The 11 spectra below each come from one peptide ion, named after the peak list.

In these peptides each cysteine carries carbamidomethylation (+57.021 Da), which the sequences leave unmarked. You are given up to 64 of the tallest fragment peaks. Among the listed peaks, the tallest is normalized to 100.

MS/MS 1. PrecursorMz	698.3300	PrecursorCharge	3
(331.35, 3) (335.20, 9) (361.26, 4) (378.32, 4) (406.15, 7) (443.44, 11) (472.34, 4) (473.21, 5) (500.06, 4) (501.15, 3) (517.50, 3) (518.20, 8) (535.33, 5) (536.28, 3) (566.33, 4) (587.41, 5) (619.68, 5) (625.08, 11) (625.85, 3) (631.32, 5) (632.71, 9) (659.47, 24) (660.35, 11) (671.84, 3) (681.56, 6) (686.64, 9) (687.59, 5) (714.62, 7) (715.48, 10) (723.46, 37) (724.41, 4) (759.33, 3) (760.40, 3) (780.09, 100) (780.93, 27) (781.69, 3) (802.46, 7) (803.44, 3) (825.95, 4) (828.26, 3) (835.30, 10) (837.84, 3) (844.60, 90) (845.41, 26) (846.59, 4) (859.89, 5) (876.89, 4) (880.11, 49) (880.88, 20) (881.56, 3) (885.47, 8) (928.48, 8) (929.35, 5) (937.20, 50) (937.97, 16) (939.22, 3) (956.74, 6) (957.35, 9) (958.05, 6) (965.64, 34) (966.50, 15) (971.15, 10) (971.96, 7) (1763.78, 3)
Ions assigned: y2 331.35, y6 885.47, y6^2+ 443.44, y8^2+ 566.33, y10^2+ 659.47, y11^2+ 723.46, y12^2+ 780.09, y13^2+ 844.60, y14^2+ 880.11, y15^2+ 937.20, y15^3+ 625.08, y16^2+ 965.64, b3 335.20, b4 406.15, b5 535.33, b12^2+ 686.64, b5-NH3 518.20, b6-NH3 631.32, y13-H2O^2+ or a8 835.30
Potential peptides:
  YGNAELQSVMDYYIDRR: very high

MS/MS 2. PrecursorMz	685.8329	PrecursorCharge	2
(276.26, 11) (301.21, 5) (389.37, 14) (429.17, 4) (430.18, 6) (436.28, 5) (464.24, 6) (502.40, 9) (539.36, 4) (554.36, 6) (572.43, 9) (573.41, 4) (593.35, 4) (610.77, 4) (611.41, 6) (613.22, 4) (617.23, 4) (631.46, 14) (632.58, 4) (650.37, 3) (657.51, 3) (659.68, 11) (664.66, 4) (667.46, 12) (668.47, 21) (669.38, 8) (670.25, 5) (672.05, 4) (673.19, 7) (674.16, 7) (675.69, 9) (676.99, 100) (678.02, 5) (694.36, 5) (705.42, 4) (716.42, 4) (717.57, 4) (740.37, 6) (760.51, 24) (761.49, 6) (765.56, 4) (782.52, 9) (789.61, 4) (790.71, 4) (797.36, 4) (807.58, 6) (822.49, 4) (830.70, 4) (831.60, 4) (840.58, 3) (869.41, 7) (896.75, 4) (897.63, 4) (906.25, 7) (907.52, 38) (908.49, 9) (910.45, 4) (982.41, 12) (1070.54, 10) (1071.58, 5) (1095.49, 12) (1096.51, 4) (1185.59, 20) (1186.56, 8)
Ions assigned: y2 276.26, y3 389.37, y4 502.40, y5 631.46, y6 760.51, y7 907.52, y8 1070.54, y9 1185.59, y10^2+ 657.51, b3 301.21, b4 464.24, b5 611.41, b6 740.37, b7 869.41, b8 982.41, b9 1095.49, a4 436.28, p-H2O^2+ 676.99, y5 isotope 632.58, y6 isotope 761.49, y7 isotope 908.49, y8 isotope 1071.58, b9 isotope 1096.51, y9 isotope 1186.56
Potential peptides:
  GQDYFEELITR: very high

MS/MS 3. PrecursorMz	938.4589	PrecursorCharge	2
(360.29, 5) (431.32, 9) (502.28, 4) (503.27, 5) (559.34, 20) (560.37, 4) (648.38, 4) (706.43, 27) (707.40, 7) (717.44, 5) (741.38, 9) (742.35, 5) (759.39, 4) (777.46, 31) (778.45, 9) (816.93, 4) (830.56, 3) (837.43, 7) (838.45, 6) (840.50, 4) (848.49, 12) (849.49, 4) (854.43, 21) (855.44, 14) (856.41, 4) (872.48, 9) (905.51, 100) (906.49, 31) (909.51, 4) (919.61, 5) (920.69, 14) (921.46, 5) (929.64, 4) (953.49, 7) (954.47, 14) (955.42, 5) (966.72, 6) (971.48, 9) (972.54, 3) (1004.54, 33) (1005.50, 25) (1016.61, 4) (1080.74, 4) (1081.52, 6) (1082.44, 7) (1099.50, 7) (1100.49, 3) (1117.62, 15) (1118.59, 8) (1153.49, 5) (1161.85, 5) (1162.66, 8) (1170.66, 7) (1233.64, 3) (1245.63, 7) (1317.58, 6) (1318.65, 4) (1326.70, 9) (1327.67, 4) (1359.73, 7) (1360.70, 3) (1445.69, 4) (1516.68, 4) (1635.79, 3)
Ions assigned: y3 360.29, y4 431.32, y5 502.28, y6 559.34, y7 706.43, y8 777.46, y9 848.49, y10 905.51, y11 1004.54, y12 1117.62, y13 1245.63, y14 1359.73, y16^2+ 816.93, b7 872.48, b8 971.48, b10 1099.50, b11 1170.66, b12 1317.58, b14 1445.69, b15 1516.68, y9-H2O 830.56, b6-H2O 741.38, b7-H2O 854.43, b8-H2O 953.49, b8-NH3 954.47, b10-H2O 1081.52, b10-NH3 1082.44, b11-NH3 1153.49, p-H2O^2+ 929.64, y6 isotope 560.37, y7 isotope 707.40, y8 isotope 778.45, y9 isotope 849.49, y10 isotope 906.49, b8-NH3 isotope 955.42, b8 isotope 972.54, y11 isotope 1005.50, b10 isotope 1100.49, y12 isotope 1118.59, b12 isotope 1318.65, y14 isotope 1360.70
Potential peptides:
  ENCLNQLVGAAFGAAGQR: very high

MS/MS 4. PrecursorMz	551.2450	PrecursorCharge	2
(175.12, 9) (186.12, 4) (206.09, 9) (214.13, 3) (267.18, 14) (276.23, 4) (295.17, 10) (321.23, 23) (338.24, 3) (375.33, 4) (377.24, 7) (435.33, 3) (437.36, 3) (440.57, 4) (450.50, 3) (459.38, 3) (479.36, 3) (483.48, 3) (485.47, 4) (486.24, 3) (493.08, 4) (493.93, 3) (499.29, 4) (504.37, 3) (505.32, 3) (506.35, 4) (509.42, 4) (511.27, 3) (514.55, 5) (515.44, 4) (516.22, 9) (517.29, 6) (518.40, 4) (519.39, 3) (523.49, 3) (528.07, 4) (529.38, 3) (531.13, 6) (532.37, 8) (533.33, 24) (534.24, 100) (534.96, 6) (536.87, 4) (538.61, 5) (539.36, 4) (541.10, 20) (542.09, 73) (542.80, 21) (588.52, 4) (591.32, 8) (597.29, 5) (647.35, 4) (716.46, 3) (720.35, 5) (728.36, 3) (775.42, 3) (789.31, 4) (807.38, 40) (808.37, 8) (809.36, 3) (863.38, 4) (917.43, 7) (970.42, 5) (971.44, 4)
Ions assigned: y1 175.12, y2 276.23, y3 375.33, y4 504.37, y5 591.32, y6 720.35, y7 807.38, y8 970.42, b2 295.17, b4 511.27, y7-H2O 789.31, b4-H2O 493.08, a2 267.18, p-H2O^2+ 542.09
Potential peptides:
  MYSESEVTR: very high

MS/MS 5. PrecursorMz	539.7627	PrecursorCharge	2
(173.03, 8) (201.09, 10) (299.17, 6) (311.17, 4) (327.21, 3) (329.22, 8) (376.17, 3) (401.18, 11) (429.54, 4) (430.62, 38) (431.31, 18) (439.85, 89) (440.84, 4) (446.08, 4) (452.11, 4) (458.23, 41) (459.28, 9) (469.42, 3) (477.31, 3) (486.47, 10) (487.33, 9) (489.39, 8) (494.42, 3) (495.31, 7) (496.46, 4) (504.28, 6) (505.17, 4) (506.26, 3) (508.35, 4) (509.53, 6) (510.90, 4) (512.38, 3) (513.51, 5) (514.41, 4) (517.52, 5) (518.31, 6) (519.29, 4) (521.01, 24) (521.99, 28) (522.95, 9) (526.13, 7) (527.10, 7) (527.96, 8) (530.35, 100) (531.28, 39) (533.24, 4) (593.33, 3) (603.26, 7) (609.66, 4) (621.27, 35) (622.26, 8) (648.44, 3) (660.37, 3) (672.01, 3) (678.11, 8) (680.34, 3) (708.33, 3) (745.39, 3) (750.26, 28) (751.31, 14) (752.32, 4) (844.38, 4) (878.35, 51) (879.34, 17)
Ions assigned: y3 401.18, y4 458.23, y5 621.27, y6 750.26, y7 878.35, y7^2+ 439.85, b2 201.09, b3 329.22, y7-H2O^2+ 430.62, a2 173.03, p-H2O^2+ 530.35, y4 isotope 459.28, y5 isotope 622.26, y6 isotope 751.31, y7 isotope 879.34
Potential peptides:
  TVQEYGPER: very high

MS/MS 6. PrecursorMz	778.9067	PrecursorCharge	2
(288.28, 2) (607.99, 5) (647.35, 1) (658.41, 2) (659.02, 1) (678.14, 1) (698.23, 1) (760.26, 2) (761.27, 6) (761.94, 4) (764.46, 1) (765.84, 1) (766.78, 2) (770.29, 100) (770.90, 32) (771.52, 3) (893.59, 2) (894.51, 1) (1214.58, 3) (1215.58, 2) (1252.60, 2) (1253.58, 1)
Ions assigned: y2 288.28, y10 1214.58, y10^2+ 607.99, y11^2+ 658.41, p-H2O^2+ 770.29, y10 isotope 1215.58
Potential peptides:
  QLTPSHEYIAELR: high

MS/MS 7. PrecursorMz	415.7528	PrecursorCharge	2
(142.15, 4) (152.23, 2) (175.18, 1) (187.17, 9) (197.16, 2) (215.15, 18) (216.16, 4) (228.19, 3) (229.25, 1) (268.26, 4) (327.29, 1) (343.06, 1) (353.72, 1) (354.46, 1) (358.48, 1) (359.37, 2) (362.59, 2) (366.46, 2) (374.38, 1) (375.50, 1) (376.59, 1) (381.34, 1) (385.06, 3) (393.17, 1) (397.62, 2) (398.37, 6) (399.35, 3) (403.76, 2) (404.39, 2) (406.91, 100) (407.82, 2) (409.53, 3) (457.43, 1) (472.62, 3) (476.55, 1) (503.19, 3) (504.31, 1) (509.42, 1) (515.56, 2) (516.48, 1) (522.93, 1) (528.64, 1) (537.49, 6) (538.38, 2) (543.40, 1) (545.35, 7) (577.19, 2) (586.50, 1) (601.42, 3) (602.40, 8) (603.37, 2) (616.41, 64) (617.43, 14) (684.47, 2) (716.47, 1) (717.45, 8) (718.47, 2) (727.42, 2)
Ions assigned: y5 545.35, y6 616.41, y7 717.45, b2 215.15, b7 684.47, b3-H2O 268.26, a2 187.17, p-H2O^2+ 406.91, y6 isotope 617.43, y7 isotope 718.47
Potential peptides:
  LTAGEVIK: very high

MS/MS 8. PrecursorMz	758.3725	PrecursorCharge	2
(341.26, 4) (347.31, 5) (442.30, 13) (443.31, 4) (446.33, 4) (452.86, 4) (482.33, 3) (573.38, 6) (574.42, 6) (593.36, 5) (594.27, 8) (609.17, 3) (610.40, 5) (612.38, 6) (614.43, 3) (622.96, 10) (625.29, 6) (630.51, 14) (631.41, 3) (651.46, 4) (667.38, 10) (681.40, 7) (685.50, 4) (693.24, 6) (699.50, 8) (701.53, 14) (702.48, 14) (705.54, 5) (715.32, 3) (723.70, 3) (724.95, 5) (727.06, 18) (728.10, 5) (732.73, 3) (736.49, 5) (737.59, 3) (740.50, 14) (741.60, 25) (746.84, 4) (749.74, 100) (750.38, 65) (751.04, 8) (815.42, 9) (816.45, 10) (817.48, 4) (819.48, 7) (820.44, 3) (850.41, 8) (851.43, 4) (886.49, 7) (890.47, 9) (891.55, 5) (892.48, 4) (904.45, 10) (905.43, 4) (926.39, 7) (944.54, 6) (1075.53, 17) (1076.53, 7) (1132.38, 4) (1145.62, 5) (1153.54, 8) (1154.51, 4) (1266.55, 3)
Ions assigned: y4 573.38, y7 904.45, y10^2+ 622.96, b6 612.38, b7 699.50, y3-H2O 442.30, y5-NH3 685.50, y7-H2O 886.49, b6-H2O 594.27, b7-H2O 681.40, b9-NH3 926.39, a4 341.26, p-H2O^2+ 749.74, y7 isotope 905.43
Potential peptides:
  IGTPQDSDEIRER: high

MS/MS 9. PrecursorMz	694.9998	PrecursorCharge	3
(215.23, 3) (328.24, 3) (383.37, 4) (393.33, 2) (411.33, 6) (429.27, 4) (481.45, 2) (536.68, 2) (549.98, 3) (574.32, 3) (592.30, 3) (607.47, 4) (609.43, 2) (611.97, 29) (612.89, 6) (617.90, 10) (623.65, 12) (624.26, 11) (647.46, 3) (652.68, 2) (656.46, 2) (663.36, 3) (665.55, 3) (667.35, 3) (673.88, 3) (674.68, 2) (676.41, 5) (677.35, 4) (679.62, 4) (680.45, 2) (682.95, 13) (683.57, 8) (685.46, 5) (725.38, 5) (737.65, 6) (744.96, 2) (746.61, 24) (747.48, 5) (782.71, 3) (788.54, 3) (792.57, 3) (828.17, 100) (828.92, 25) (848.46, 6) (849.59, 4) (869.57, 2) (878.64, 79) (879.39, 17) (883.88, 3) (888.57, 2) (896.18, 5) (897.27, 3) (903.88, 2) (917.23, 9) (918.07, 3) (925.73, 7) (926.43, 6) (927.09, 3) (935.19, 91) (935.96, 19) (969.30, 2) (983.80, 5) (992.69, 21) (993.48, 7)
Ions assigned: y6 676.41, y8 848.46, y9^2+ 481.45, y10^2+ 549.98, y11^2+ 607.47, y13^2+ 746.61, y14^2+ 828.17, y15^2+ 878.64, y16^2+ 935.19, y16^3+ 623.65, y17^2+ 992.69, b3 328.24, b4 429.27, b5 592.30, b5-H2O 574.32, y16-H2O^3+ or b10^2+ 617.90, y8 isotope 849.59
Potential peptides:
  VDLTYDYDHLGDSTEVLK: very high

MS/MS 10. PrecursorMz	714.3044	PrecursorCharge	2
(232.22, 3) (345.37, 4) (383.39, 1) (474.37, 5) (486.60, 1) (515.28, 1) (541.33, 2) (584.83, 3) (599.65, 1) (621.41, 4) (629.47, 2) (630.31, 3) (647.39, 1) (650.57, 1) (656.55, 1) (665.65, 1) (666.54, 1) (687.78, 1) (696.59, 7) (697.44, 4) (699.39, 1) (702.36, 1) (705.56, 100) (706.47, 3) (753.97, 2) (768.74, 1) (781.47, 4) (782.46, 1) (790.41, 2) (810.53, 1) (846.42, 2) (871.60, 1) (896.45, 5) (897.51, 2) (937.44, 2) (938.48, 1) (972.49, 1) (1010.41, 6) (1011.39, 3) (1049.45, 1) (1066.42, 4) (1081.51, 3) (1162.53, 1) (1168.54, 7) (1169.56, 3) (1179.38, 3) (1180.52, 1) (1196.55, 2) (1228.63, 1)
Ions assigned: y3 345.37, y4 474.37, y5 621.41, y6 781.47, y7 896.45, y8 1010.41, y9 1081.51, y10^2+ 584.83, b10 1196.55, b6-NH3 630.31, b9-NH3 1066.42, b10-NH3 1179.38, p-H2O^2+ 705.56, y6 isotope 782.46, y7 isotope 897.51, y8 isotope 1011.39, b10-NH3 isotope 1180.52
Potential peptides:
  QMSANDCFEIGR: very high

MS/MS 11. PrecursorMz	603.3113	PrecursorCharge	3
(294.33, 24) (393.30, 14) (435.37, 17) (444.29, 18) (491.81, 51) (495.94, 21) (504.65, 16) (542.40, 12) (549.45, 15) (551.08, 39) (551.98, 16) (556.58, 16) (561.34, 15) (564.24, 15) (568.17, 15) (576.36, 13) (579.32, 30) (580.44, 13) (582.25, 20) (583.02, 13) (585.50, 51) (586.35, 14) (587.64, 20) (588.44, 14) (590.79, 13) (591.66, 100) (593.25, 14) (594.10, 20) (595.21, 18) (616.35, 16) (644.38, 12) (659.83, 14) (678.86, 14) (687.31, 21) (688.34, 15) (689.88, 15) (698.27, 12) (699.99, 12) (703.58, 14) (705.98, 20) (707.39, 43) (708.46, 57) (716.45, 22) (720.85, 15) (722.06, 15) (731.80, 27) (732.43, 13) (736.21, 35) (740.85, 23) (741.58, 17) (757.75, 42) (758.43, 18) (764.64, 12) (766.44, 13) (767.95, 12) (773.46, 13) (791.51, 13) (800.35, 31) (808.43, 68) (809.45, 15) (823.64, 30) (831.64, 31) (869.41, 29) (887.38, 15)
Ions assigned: y3 393.30, y4 579.32, y5 707.39, y6 808.43, b6 616.35, b7 687.31, b8 800.35, b9 887.38, b9^2+ 444.29, b11^2+ 551.08, b13^2+ 708.46, b14^2+ 757.75, b15^2+ 831.64, b9-H2O 869.41, b10-H2O^2+ 491.81, y9^2+ or y4-H2O 561.34, y4 isotope 580.44, y6 isotope 809.45
Potential peptides:
  SGNEDLALSLTQWVFK: very high

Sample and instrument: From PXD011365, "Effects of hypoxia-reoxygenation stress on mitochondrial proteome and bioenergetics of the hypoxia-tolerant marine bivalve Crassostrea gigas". Derived from Magallana gigas. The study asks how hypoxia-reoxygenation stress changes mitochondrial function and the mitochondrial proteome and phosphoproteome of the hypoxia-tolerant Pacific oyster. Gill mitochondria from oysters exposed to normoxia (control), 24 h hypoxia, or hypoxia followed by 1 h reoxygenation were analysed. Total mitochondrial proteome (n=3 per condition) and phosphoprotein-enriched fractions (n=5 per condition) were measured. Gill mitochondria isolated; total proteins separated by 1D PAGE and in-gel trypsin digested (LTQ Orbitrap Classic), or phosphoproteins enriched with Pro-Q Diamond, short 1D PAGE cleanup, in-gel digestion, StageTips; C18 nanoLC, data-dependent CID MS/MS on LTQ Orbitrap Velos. The protease here was trypsin. The fragment scans are low resolution (about ±0.5 m/z).